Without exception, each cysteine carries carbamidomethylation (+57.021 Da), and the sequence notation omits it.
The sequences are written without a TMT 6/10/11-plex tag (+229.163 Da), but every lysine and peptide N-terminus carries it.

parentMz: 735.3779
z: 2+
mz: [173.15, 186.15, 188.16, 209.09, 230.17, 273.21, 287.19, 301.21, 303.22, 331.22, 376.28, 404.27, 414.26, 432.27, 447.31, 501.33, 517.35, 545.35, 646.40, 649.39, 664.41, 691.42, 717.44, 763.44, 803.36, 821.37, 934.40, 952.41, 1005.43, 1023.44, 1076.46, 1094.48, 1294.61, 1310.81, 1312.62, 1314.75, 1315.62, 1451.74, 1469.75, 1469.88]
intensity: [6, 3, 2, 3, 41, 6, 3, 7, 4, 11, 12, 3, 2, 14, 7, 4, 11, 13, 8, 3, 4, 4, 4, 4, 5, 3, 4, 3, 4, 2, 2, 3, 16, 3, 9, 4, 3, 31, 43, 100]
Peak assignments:
- prec, 1469.75
- intact tag, 230.17
- y1, 376.28
- y2, 447.31
- b1, 301.21
- a1, 273.21
- b6-H2O, 934.40
- b7-H2O, 1005.43
- y3-NH3, 501.33
- b8, 1094.48
- b6, 952.41
- b7, 1023.44
First choice: ACTENM[Oxidation]AAK 90%
Chemical formula: C54[13C]8H106N14[15N]2O20S2; Calculated monoisotopic mass: 1468.7420 Da; Explained intensity: 33%; Bond coverage: 4 of 8; Organism: Cupriavidus necator; Residues the ladder does not order: C2-M6

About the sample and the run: Biological source: Cupriavidus necator H16. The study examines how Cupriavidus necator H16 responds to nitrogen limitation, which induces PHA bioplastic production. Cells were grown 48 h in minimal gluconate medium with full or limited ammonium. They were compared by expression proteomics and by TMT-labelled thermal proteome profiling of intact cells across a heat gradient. Sample conditions: strain: H16; material: cells. The proteins underwent trypsin digestion. Instrument used: Q Exactive. Where isotope peaks gave a fragment's charge, it was converted to its singly charged m/z.